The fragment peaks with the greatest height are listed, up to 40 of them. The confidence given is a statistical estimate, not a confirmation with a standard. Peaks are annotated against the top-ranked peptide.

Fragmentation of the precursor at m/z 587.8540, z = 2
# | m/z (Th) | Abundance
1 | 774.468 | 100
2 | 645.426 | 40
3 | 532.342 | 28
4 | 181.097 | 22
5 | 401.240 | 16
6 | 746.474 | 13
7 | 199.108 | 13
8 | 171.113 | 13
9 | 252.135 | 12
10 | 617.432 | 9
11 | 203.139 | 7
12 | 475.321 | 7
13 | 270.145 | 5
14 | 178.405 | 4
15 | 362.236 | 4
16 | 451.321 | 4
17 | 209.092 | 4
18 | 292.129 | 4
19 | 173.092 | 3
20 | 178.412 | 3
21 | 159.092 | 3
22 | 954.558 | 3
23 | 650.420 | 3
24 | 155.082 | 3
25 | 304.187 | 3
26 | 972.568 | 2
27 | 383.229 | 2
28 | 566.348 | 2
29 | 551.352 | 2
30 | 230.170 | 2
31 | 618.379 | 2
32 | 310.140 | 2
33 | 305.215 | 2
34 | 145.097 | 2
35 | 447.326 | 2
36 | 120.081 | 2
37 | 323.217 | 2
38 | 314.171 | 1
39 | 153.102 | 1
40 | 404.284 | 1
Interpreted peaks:
| m/z | ion |
|---|---|
| 145.10 | int. TA-CO |
| 155.08 | int. TA-H2O |
| 171.11 | int. LG |
| 173.09 | int. TA |
| 181.10 | int. PT-H2O |
| 199.11 | int. PT |
| 203.14 | y2 |
| 252.14 | int. PTA-H2O |
| 270.15 | int. PTA |
| 304.19 | y3 |
| 305.22 | intact tag |
| 362.24 | b1 |
| 383.23 | y4-H2O |
| 401.24 | y4 |
| 447.33 | a2 |
| 475.32 | b2 |
| 532.34 | b3 |
| 617.43 | a4 |
| 645.43 | b4 |
| 746.47 | a5 |
| 774.47 | b5 |
| 954.56 | b7-H2O |
| 972.57 | b7 |
Possible peptides: {"(+304.21)-GLGLEPTAL": "99%"}
Modifications: a TMTpro tag on the N-terminus | Chemical formula: C47[13C]7H92N10[15N]2O16 | Precursor mass error: +0.4 ppm | Cleavages seen: 7 of 8 | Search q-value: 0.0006 | Source protein: Immunity-related GTPase family Q protein (IRGQ, Q8WZA9) | Protein positions: 519-527 | Organism: Homo sapiens | Precursor neutral mass: 1173.693 Da | Specificity: one end was not made by the enzyme | Stretches of unproven order: A8-L9

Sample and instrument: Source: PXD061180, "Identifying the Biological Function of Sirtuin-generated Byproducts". organism=Homo sapiens. The proteins had been digested by trypsin. Fragmentation: HCD; instrument: Orbitrap Fusion Lumos.